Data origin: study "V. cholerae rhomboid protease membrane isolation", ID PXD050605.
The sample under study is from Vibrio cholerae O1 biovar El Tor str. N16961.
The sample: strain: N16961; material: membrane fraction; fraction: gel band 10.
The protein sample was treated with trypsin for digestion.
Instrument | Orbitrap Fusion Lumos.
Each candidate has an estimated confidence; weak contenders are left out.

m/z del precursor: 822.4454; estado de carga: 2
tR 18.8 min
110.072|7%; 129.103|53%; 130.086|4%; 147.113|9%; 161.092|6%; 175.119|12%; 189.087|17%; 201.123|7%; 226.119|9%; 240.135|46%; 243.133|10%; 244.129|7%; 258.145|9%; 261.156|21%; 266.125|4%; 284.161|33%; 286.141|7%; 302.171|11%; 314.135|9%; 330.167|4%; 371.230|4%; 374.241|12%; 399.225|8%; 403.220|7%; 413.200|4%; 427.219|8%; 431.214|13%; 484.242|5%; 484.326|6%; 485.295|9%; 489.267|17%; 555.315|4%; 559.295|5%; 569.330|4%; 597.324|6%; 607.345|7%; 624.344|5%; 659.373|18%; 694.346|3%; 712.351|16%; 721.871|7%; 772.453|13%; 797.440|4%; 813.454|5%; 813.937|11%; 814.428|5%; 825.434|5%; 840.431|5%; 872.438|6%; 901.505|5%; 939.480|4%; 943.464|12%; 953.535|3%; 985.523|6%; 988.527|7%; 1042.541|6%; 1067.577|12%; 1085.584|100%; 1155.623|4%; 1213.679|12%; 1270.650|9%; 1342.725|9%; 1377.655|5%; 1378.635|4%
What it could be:
* TSIEKPSEIGIDLNK (99%)
Mods: none
Molecular formula: C71H122N18O26
Share of listed intensity explained: 80%
From protein: Peptidyl-prolyl cis-trans isomerase (VC_0354, Q9KV04)
Residues: 65-79
Species: Vibrio cholerae
Measured neutral mass: 1642.876 Da
Order taken from the database: T1-S2
Fragment ions: y1-H2O = 129.103 | y1-NH3 = 130.086 | y1 = 147.113 | a2 = 161.092 | b2 = 189.087 | internal-SI = 201.123 | internal-EK-H2O = 240.135 | internal-IE = 243.133 | y2-NH3 = 244.129 | internal-EK = 258.145 | y2 = 261.156 | b3-H2O = 284.161 | internal-GID = 286.141 | b3 = 302.171 | internal-PSE = 314.135 | internal-SIE = 330.167 | internal-IEK = 371.230 | y3 = 374.241 | internal-IGID = 399.225 | a4 = 403.220 | b4-H2O = 413.200 | internal-PSEI = 427.219 | b4 = 431.214 | internal-PSEIG = 484.242 | y4 = 489.267 | internal-PSEIGI = 597.324 | y11++ = 607.345 | y6 = 659.373 | y7 = 772.453 | precursor-NH3++ = 813.937 | b8 = 872.438 | y8 = 901.505 | b9 = 985.523 | y9 = 988.527 | b10 = 1042.541 | y10-H2O = 1067.577 | y10 = 1085.584 | b11 = 1155.623 | y11 = 1213.679 | b12 = 1270.650 | y12 = 1342.725